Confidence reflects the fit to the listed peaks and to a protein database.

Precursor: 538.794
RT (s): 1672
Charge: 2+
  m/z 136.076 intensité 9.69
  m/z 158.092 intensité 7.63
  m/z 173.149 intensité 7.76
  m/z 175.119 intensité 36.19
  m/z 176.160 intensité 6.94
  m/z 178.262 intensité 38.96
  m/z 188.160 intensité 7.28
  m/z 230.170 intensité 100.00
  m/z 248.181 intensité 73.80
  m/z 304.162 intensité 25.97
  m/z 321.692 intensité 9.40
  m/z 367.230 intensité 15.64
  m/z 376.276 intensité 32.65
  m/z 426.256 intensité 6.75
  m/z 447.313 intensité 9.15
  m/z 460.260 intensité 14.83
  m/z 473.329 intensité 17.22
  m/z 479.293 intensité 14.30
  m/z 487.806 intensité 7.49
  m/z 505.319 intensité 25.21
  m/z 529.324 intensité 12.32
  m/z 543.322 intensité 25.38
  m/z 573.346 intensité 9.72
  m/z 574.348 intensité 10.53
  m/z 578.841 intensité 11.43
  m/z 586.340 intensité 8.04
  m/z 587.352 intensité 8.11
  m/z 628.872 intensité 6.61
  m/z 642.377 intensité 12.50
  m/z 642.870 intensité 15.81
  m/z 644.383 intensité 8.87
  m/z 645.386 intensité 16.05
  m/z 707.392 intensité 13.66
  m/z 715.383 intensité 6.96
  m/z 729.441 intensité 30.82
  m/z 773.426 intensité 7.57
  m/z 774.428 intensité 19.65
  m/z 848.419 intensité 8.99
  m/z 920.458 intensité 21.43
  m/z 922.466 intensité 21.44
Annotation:
175.119 y1
304.162 y2
460.260 b2
573.346 b3
644.383 b4
773.426 b5
158.092 y1-NH3
230.170 whole tag
What it could be:
- (+229.16)-TEIAEER (prob. 0.90)
Theoretical neutral mass: 1075.5712 Da | Matched intensity: 28% | Cleavages seen: 5 of 6 | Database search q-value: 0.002 | Protein: SOS Ras/Rho guanine nucleotide exchange factor 2 (Sos2, A0A8C2LYE9) | Location: 206-212 | Protein's organism: Cricetulus griseus | Measured neutral mass: 1075.573 Da

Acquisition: The sample under study is from Cricetulus griseus. The digestion used trypsin. Note that the data were acquired on Orbitrap Fusion Lumos with HCD fragmentation.